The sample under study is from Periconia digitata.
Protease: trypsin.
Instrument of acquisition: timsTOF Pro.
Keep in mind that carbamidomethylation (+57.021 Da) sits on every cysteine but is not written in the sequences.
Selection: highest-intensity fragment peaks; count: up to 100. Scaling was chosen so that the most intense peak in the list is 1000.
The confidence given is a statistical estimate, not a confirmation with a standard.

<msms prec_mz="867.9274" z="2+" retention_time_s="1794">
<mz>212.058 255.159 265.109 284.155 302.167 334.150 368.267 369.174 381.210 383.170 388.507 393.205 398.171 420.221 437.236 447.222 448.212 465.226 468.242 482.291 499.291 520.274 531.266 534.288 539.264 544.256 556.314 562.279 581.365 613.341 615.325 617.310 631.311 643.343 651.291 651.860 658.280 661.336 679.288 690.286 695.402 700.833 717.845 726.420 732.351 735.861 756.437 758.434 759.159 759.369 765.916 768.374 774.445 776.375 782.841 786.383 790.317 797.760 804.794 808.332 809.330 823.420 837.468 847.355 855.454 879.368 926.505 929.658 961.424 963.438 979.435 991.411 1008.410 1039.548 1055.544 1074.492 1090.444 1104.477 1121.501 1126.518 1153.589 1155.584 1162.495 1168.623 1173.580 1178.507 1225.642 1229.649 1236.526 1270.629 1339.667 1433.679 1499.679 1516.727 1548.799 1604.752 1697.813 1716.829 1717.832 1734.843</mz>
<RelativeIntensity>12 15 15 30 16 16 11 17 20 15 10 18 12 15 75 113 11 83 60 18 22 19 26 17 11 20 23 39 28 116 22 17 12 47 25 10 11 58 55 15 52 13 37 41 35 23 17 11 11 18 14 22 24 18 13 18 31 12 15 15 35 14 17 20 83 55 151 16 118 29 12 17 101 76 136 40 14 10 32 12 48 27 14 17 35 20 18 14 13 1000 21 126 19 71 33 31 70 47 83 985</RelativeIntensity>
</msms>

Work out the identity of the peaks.
284.155 (b3-H2O), 302.167 (b3), 381.210 (y3), 437.236 (a4), 447.222 (b4-H2O), 465.226 (b4), 468.242 (y4), 534.288 (a5), 562.279 (b5), 631.311 (y5), 643.343 (b6-H2O), 732.351 (y6), 756.437 (b7-H2O), 759.369 (y13-NH3²⁺), 774.445 (b7), 961.424 (y8), 1074.492 (y9), 1155.584 (y10-H2O), 1173.580 (y10), 1270.629 (y11), 1433.679 (y12), 1516.727 (y13-H2O), 1604.752 (y14-NH3), 1734.843 (precursor)

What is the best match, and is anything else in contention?
LSTYPVLNDTYSAYK
Estimated confidence: confident
Not ruled out: nothing close

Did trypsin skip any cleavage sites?
It has none.